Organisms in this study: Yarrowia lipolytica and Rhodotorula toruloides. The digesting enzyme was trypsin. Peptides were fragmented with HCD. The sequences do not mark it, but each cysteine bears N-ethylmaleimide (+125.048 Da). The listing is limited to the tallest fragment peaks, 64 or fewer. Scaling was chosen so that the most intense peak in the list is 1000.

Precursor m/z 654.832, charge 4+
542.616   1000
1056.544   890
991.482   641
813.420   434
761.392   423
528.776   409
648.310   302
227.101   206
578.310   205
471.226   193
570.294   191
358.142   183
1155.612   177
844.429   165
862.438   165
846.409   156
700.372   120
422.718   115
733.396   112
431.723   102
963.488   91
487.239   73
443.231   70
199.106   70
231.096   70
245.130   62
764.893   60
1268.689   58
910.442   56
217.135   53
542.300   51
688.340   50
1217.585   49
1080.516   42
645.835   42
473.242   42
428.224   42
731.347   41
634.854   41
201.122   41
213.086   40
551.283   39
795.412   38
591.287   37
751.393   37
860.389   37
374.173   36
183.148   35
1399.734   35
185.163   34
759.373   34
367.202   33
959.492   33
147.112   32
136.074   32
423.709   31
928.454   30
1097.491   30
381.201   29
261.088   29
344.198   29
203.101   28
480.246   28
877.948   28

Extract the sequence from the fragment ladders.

A neutral mass of 2615.299 Da follows from the precursor at m/z 654.832 with charge 4+.

y series read C-terminus first; origin at water plus a proton (19.018):
y1 147.112: +128.094 = K
y 480.246: +333.134 = maybe F + W, or M(+15.99) + W; order not shown
y 551.283: +71.037 = A
y 688.340: +137.057 = H
y 759.373: +71.033 = A
y 846.409: +87.036 = S
y 959.492: +113.083 = L/I
y 1056.544: +97.052 = P
y 1155.612: +99.068 = V
y 1268.689: +113.077 = L/I
y 1399.734: +131.045 = M
Step from the final y ion to the whole peptide (MH+): 1216.57 = a stretch of undetermined residues

b series (read from the N-terminus; start 1.007, a proton):
b 428.224: +427.217 = a stretch of undetermined residues
b 591.287: +163.063 = Y
b 648.310: +57.023 = G
b 761.392: +113.082 = L/I
b 862.438: +101.046 = T
b 991.482: +129.044 = E
b 1217.585: +226.103 = maybe E + P; order not shown

That gives [427.217]YGLTE[226.103]MLVPLSAHA[333.134]K; these steps do not settle the rest. Any L could be I.

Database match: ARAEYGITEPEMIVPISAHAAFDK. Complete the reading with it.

427.217 Da is ARAE, whose residues add up to 427.218.
226.103 Da is PE, whose residues add up to 226.095.
333.134 Da is AFD, whose residues add up to 333.132.
Calculated mass 2615.305 Da; observed 2615.299 Da.

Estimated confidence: 0.99
Assignments: 147.112 [y1+]; 480.246 [y4+]; 551.283 [y5+]; 688.340 [y6+]; 759.373 [y7+]; 846.409 [y8+]; 423.709 [y8++]; 959.492 [y9+]; 1056.544 [y10+]; 528.776 [y10++]; 1155.612 [y11+]; 578.310 [y11++]; 1268.689 [y12+]; 634.854 [y12++]; 1399.734 [y13+]; 700.372 [y13++]; 764.893 [y14++]; 813.420 [y15++]; 542.616 [y15+++]; 877.948 [y16++]; 428.224 [b4+]; 591.287 [b5+]; 648.310 [b6+]; 761.392 [b7+]; 381.201 [b7++]; 862.438 [b8+]; 431.723 [b8++]; 991.482 [b9+]; 1217.585 [b11+]; 731.347 [b13++]; 844.429 [b8-H2O+]; 422.718 [b8-H2O++]; 487.239 [b9-H2O++]; 733.396 [a7+]; 963.488 [a9+]; 199.106 [int(EP-CO)]; 201.122 [int(IS)]; 203.101 [int(TE-CO)]; 213.086 [int(TE-H2O)]; 217.135 [int(MI-CO)]; 227.101 [int(EP)]; 231.096 [int(TE)]; 245.130 [int(MI)]; 261.088 [int(EM)]; 344.198 [int(MIV)]; 358.142 [int(PEM)]; 374.173 [int(EMI)]; 471.226 [int(PEMI)]; 473.242 [int(EMIV)]; 570.294 [int(PEMIV)]; 136.074 [imm(Y)]